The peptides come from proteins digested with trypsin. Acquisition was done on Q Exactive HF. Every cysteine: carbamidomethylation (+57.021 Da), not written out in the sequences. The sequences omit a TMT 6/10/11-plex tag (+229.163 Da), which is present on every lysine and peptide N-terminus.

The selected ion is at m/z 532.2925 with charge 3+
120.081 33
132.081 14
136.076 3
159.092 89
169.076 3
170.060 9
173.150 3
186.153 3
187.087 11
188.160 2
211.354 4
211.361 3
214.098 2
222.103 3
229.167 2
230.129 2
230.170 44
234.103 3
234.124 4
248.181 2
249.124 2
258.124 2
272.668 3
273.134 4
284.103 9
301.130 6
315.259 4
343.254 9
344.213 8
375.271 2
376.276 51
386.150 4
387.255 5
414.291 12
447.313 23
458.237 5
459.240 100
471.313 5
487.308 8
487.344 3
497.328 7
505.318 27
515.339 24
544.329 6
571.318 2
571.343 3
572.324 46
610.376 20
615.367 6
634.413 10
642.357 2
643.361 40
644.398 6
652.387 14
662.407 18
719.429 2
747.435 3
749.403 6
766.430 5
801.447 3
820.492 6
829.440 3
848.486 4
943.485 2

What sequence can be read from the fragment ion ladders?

The precursor, m/z 532.2925 with charge state 3+, has neutral mass 1593.856 Da.

Here is the y series, read from the C-terminus and starting from water plus a proton (19.018):
y1 376.276: +357.258 = K(+229.16)
y2 505.318: +129.042 = E
y3 652.387: +147.069 = F
y4 766.430: +114.043 = N
Delta (MH+ - last y): 828.43 = residues not identified by this step

b series | from N-terminus | start H+ (1.007):
b1 344.213: +343.206 = N with the terminal +229.16
b2 459.240: +115.027 = D
b3 572.324: +113.084 = L/I
b4 643.361: +71.037 = A
b5 829.440: +186.079 = W
b6 943.485: +114.045 = N
Gap from the last b ion to MH+ - H2O: 633.37 = residues not identified by this step

The match is the peptide NDIAWNFEK. Its calculated mass is 1593.856 Da. Note that the steps do not separate L from I.

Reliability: high, 99%
Explained peaks: immonium F (120.081) | immonium W (159.092) | internal-AW-CO (230.129) | tag ion (230.170) | internal-AW (258.124) | internal-WN-CO (273.134) | internal-WN (301.130) | b1 (344.213) | y1 (376.276) | b2 (459.240) | y2-H2O (487.308) | y2 (505.318) | a3 (544.329) | b3 (572.324) | a4 (615.367) | b4 (643.361) | y3 (652.387) | y4-NH3 (749.403) | y4 (766.430) | a5 (801.447) | b5 (829.440) | b6 (943.485)